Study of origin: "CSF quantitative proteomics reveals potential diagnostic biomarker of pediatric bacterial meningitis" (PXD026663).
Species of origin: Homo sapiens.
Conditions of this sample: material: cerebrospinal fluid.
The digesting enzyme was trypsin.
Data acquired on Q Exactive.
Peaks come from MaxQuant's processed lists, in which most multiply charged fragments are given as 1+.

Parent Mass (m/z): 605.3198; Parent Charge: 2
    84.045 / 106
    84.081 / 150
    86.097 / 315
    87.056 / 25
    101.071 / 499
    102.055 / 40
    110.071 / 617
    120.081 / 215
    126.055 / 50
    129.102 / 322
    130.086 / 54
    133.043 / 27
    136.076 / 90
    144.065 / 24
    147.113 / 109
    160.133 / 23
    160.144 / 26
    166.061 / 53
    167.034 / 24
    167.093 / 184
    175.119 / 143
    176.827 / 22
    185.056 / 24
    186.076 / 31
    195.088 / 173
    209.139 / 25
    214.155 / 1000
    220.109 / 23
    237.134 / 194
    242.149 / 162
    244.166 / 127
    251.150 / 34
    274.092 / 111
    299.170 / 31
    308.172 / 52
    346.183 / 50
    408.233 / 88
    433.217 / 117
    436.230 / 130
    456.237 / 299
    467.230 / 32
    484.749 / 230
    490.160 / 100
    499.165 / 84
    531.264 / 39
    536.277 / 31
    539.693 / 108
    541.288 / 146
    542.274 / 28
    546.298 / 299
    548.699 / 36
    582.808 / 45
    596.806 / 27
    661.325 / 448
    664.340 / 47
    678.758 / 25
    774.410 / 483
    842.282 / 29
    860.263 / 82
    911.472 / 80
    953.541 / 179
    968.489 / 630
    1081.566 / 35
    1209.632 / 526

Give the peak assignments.
214.155 = a2, 968.489 = y9, 110.071 = H immonium, 1209.632 = prec, 101.071 = a1, 774.410 = y7, 661.325 = y6, 86.097 = L/I immonium, 456.237 = y8^2, 546.298 = y5, 484.749 = y9^2, 167.093 = internal-GH-CO, 195.088 = internal-GH, 242.149 = b2, 541.288 = y10^2, 175.119 = y1, 436.230 = b4, 433.217 = y4, 408.233 = a4, 911.472 = y8, 308.172 = internal-LGH, 346.183 = y3, 664.340 = b6, 1081.566 = y10, 251.150 = internal-HL, 299.170 = b3, 596.806 = prec-NH3^2, 87.056 = N immonium

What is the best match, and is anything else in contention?
[Carbamidomethyl]-ALGHLDLSGNR
Assignment confidence: high

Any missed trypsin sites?
No.